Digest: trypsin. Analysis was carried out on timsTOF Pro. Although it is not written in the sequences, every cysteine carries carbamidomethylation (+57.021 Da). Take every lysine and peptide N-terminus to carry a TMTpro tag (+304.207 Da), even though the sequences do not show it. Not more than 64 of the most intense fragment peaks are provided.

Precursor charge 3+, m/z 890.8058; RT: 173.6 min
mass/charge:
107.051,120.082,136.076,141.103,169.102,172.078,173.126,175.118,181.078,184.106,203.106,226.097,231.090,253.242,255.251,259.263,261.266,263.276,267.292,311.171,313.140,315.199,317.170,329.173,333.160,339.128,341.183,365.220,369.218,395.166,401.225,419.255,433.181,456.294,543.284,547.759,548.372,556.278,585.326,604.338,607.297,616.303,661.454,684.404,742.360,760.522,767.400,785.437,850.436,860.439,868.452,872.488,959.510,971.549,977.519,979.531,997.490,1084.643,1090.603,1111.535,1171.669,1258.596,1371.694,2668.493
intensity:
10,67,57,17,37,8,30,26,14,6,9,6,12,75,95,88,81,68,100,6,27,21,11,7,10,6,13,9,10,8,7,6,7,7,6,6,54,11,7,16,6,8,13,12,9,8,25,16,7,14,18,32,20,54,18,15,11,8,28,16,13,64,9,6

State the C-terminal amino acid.
Arginine, R.

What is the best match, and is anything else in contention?
NANYTENFIQSIVSTVEPALR (0.99)

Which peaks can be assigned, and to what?
* 120.082 = immonium F
* 136.076 = immonium Y
* 175.118 = y(1)
* 419.255 = b(1)
* 456.294 = y(4)
* 585.326 = y(5)
* 604.338 = b(3)
* 684.404 = y(6)
* 767.400 = b(4)
* 785.437 = y(7)
* 850.436 = b(5)-H2O
* 868.452 = b(5)
* 872.488 = y(8)
* 971.549 = y(9)
* 997.490 = b(6)
* 1084.643 = y(10)
* 1111.535 = b(7)
* 1171.669 = y(11)
* 1258.596 = b(8)
* 1371.694 = b(9)

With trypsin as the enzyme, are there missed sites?
There are none.